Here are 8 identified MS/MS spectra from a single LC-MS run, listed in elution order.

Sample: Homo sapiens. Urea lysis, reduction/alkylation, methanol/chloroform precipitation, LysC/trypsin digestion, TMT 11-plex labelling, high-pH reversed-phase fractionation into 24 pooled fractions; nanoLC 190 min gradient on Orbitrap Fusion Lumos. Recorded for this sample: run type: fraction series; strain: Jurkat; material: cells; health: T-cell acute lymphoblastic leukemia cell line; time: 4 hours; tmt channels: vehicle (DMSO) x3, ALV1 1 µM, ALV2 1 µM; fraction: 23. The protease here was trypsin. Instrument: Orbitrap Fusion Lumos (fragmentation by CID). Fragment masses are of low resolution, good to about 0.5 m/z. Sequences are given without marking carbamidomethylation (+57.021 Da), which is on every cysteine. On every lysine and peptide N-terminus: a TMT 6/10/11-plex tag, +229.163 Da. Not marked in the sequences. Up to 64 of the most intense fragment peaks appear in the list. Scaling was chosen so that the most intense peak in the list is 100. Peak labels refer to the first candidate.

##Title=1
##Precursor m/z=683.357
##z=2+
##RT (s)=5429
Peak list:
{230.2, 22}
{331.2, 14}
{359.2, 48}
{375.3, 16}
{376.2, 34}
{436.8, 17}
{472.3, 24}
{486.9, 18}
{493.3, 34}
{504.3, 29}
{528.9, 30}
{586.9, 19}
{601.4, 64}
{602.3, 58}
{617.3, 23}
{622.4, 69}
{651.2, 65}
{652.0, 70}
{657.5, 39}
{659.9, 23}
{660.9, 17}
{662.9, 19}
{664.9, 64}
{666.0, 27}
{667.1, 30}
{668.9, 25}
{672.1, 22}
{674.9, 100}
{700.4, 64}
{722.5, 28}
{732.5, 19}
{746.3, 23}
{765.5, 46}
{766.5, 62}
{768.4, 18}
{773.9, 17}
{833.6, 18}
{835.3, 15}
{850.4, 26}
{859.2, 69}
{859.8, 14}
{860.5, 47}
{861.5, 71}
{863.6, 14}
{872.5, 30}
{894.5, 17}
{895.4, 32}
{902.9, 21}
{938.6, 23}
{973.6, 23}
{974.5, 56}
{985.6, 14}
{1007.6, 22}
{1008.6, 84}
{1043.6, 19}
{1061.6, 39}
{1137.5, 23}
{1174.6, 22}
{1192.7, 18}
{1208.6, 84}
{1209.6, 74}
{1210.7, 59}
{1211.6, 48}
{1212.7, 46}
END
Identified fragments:
  601.4 b3
  359.2 b1
  860.5 b5
  765.5 y6
  504.3 y8²⁺
  472.3 b2
  973.6 b6
  617.3 y5-NH3
  1174.6 b8-NH3
  1007.6 y8
  732.5 b4
  1043.6 b7-NH3
  894.5 y7
  375.3 y3-H2O
  331.2 a1
Top hit: ELEMQISMR
Probability correct: 99%
Cleavages seen: 6 of 8

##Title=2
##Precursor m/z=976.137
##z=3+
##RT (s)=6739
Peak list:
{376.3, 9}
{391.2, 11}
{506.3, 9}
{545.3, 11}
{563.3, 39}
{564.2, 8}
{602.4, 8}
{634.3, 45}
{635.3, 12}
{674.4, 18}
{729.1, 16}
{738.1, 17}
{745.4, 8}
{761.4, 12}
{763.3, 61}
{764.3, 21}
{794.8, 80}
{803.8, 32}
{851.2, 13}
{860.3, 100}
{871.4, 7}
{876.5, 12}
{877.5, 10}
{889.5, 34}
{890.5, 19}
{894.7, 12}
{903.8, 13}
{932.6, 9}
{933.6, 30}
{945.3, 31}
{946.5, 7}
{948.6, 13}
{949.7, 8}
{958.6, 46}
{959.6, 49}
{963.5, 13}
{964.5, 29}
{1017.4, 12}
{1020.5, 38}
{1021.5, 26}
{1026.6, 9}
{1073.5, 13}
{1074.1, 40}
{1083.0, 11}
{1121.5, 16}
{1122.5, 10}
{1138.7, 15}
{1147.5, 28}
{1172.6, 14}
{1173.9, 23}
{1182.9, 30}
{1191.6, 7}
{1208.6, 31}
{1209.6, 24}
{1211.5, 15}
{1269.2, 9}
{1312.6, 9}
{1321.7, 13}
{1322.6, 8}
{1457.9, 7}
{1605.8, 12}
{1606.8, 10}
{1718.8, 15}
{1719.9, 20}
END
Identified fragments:
  860.3 b14²⁺
  763.3 y7
  958.6 b7-H2O
  634.3 y6
  563.3 y5
  1020.5 y10
  889.5 b6
  803.8 b13²⁺
  1208.6 y12
  1182.9 b21²⁺
  1147.5 b20²⁺
  1021.5 y10+i
  1209.6 y12+i
  1173.9 b21-H2O²⁺
  764.3 y7+i
  890.5 b6+i
  674.4 b4
  1121.5 y11
  1211.5 b22²⁺
  1718.8 b14
  851.2 b14-H2O²⁺
  963.5 y9
  1321.7 y13
  903.8 b15²⁺
  948.6 a7
  1073.5 b8
  876.5 y8
  894.7 b15-H2O²⁺
  635.3 y6+i
  1605.8 b13
  761.4 b5
  391.2 y3
  545.3 b3
  1122.5 y11+i
  1606.8 b13+i
  1312.6 b24²⁺
  506.3 y4
  564.2 y5+i
  745.4 y7-H2O
  1322.6 y13+i
  871.4 b6-H2O
Top hit: MALESQSPGCTTLLSTGSLEAGDSER
Probability correct: 99%
Cleavages seen: 17 of 25

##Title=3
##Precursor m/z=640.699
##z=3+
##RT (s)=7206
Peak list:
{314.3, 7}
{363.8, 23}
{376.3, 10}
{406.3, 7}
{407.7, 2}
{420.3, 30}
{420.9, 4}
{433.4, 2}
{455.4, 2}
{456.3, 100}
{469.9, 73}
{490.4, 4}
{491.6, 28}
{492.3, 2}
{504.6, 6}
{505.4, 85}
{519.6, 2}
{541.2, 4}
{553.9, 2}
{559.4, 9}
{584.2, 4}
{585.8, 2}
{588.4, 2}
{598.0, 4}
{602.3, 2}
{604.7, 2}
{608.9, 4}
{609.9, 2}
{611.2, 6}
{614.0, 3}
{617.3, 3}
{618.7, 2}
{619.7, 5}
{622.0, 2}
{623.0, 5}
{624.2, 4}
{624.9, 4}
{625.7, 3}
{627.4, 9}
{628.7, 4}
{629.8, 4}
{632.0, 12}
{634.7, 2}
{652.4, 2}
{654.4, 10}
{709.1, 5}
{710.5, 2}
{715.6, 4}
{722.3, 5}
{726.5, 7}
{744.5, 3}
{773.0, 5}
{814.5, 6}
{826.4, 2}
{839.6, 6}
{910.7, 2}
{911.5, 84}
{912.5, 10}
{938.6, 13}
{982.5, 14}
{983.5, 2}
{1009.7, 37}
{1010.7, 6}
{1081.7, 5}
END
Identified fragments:
  456.3 y5²⁺
  505.4 b7²⁺
  911.5 y5
  469.9 b6²⁺
  1009.7 b7
  420.3 b5²⁺
  491.6 y6²⁺ or y2
  363.8 b4²⁺
  982.5 y6
  938.6 b6
  654.4 y3
  376.3 y1
  912.5 y5+i
  627.4 b3
  726.5 b4
  839.6 b5
  1010.7 b7+i
  814.5 y4
  1081.7 y7
  773.0 b11²⁺
  490.4 b2
  598.0 y8²⁺
  983.5 y6+i
  553.9 b8²⁺
Top hit: IFHVIVAPCYDK
Probability correct: 99%
Cleavages seen: 9 of 11

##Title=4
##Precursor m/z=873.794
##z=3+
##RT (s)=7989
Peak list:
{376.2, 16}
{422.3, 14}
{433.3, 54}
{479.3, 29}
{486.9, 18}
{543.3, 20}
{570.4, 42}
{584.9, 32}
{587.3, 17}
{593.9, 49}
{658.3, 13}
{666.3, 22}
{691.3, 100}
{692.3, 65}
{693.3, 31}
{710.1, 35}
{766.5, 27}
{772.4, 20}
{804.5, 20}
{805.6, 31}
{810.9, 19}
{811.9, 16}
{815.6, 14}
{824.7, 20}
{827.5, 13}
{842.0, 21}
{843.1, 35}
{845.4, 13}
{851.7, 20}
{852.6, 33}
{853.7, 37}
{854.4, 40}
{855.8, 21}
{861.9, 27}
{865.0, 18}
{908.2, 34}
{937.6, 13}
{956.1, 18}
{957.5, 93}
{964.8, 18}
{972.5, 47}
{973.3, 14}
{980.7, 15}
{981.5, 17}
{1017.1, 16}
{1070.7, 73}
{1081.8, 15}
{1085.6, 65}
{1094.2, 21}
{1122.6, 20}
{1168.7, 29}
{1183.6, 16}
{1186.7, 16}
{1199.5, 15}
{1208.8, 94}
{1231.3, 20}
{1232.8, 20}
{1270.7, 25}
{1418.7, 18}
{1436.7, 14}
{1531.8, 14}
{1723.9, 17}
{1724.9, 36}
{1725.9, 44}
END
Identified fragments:
  957.5 y7
  1070.7 y8
  1085.6 b8
  433.3 y2
  593.9 b9²⁺
  972.5 b7
  570.4 y3
  710.1 b11-H2O²⁺
  1168.7 b9-H2O
  766.5 b12-H2O²⁺
  1270.7 y10
  666.3 b10-H2O²⁺
  1094.2 b18²⁺
  824.7 y13²⁺
  1122.6 b19²⁺
  772.4 b5
  1418.7 b11-H2O
  486.9 b7²⁺
  981.5 y16²⁺
  587.3 b3
  1183.6 y9
  376.2 y1
  1017.1 y17²⁺
  1186.7 b9
  1081.8 y18²⁺
  1436.7 b11
  1531.8 b12-H2O
  973.3 b7+i
  422.3 b6²⁺
  658.3 b4
Top hit: DIEANAEITYSIISGNEHGK
Probability correct: 99%
Cleavages seen: 15 of 19

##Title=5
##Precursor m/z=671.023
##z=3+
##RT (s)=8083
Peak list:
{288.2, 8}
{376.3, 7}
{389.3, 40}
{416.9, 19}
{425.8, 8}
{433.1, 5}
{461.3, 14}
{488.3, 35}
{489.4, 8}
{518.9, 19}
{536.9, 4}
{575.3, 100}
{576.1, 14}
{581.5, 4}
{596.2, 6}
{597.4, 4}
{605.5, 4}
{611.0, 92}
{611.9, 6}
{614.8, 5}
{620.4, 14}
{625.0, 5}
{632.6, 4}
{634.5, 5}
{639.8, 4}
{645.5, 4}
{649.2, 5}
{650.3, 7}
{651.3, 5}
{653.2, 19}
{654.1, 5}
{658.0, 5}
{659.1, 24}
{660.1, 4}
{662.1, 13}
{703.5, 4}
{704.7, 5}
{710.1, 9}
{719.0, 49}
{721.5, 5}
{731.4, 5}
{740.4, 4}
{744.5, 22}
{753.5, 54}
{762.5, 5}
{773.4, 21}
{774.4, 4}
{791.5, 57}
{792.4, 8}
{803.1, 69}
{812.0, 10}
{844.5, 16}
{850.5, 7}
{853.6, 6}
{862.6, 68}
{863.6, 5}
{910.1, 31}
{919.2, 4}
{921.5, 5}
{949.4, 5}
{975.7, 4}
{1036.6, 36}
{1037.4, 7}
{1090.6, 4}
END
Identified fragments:
  575.3 y5 or b9²⁺
  611.0 b10²⁺
  803.1 b14-H2O²⁺
  862.6 y8 or b15²⁺
  791.5 y7
  753.5 b13-H2O²⁺
  719.0 b12²⁺
  389.3 y3
  1036.6 b8
  488.3 y4
  910.1 b16-H2O²⁺
  773.4 y7-H2O
  518.9 b8²⁺
  844.5 y8-H2O
  620.4 b4
  461.3 b7²⁺
  812.0 b14²⁺
  710.1 b12-H2O²⁺
  489.4 y4+i
  288.2 y2
  792.4 y7+i
  1037.4 b8+i
  850.5 b6
  921.5 b7
  762.5 b13²⁺
  721.5 b5
  919.2 b16²⁺
  581.5 y11²⁺
  1090.6 y10
  703.5 b5-H2O
  975.7 y9
Top hit: FSGVTEADLADTSVTLR
Probability correct: 99%
Cleavages seen: 11 of 16

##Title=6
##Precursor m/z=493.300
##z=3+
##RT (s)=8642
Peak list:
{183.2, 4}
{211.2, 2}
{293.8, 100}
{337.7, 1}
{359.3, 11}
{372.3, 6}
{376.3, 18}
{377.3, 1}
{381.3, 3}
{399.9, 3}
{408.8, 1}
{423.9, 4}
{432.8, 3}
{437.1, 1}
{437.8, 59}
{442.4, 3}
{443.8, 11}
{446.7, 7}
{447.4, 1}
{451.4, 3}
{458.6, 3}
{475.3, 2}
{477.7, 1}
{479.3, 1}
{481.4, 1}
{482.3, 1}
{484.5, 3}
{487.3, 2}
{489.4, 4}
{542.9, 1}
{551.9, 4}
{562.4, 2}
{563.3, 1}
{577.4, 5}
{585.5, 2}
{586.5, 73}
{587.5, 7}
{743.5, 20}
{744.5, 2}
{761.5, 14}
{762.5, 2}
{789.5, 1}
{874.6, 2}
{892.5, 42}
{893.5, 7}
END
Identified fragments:
  293.8 y3²⁺
  586.5 y3
  437.8 b6-H2O²⁺
  892.5 b6
  743.5 b5-H2O
  376.3 y1
  761.5 b5
  359.3 y4²⁺ or y1-NH3
  893.5 b6+i
  446.7 b6²⁺
  587.5 y3+i
  372.3 b5-H2O²⁺
  577.4 b3
  489.4 y2
  551.9 b8²⁺
  451.4 y6²⁺
  442.4 y6-H2O²⁺
  381.3 b5²⁺
  744.5 b5-H2O+i
  762.5 b5+i
  377.3 y1+i
Top hit: TVFPSMPIK
Probability correct: 99%
Cleavages seen: 5 of 8

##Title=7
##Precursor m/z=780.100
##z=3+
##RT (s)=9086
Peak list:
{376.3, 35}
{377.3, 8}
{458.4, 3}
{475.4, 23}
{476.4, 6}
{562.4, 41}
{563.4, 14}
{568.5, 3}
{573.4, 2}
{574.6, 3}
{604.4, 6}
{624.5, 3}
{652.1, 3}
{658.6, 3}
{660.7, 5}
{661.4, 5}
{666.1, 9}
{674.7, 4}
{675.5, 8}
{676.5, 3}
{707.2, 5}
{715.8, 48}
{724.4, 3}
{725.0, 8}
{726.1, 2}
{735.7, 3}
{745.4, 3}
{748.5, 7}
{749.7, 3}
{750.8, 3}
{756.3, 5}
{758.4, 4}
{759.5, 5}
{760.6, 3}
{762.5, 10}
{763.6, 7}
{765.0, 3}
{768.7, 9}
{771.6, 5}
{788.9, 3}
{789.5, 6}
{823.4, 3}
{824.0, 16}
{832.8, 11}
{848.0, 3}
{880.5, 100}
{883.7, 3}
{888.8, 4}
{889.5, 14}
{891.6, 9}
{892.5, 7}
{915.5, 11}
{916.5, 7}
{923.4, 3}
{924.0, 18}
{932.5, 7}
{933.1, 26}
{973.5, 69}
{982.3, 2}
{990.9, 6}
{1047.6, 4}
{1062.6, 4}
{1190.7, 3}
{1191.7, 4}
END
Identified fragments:
  880.5 b14-H2O²⁺
  715.8 b11-H2O²⁺
  562.4 y3
  376.3 y1
  475.4 y2
  563.4 y3+i
  915.5 b6
  832.8 b13²⁺
  762.5 y5
  666.1 b10-H2O²⁺
  891.6 y6
  675.5 y4
  377.3 y1+i
  932.5 b15²⁺
  916.5 b6+i
  476.4 y2+i
  1062.6 b7
  676.5 y4+i
  724.4 b11²⁺
  788.9 b12²⁺
  1190.7 b8
Top hit: AQNCLVFQGTVESISVK
Probability correct: 99%
Cleavages seen: 9 of 16

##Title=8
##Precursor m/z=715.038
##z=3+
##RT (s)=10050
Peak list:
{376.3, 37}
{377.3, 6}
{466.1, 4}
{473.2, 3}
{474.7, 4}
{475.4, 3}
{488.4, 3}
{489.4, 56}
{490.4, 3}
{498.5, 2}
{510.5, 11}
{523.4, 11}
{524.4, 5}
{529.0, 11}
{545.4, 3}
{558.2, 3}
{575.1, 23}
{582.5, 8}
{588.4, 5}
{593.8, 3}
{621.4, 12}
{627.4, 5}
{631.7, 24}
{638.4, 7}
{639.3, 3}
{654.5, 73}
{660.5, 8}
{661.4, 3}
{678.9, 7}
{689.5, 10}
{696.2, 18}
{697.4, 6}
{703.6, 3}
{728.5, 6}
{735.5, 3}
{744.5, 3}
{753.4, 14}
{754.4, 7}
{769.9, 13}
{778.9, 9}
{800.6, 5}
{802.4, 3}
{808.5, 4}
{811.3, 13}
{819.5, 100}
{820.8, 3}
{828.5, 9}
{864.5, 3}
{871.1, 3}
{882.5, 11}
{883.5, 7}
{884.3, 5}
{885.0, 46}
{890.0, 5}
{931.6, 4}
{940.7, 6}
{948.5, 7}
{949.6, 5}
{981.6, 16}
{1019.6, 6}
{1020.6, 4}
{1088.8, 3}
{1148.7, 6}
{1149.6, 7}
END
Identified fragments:
  376.3 y1
  631.7 b10²⁺
  575.1 b9²⁺
  696.2 b11²⁺
  753.4 y4
  811.3 b13²⁺
  621.4 y3-NH3
  882.5 y5
  510.5 b8²⁺
  523.4 y2
  689.5 y10-H2O²⁺
  754.4 y4+i
  883.5 y5+i
  948.5 b7
  638.4 y3
  1148.7 b9
  1019.6 b8
  949.6 b7+i
  524.4 y2+i
  1020.6 b8+i
  639.3 y3+i
  864.5 y5-H2O
Top hit: GQVM(ox)SSLAELEDDFK
Probability correct: 99%
Cleavages seen: 8 of 14